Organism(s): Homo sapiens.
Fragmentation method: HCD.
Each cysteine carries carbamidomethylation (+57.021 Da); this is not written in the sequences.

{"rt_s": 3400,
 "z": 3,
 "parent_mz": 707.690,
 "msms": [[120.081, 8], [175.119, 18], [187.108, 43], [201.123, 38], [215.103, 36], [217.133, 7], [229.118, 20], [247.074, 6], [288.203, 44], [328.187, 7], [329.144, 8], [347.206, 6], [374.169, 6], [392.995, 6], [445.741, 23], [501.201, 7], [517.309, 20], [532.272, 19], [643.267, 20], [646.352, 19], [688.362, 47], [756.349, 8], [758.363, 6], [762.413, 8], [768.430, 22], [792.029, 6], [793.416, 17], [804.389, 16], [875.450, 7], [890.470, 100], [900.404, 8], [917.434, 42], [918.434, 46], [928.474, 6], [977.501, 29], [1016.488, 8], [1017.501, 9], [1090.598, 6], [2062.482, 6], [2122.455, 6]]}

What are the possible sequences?
DVLDAQIEM[Oxidation]LSPFEAVATR
Conf.: firm

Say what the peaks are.
  120.081 Imm-F
  175.119 y1
  187.108 a2
  201.123 internal LS
  215.103 b2
  229.118 internal LD
  328.187 b3
  347.206 y3
  374.169 internal PFE
  445.741 y8 2+
  517.309 y5
  646.352 y6
  793.416 y7
  890.470 y8
  977.501 y9
  1090.598 y10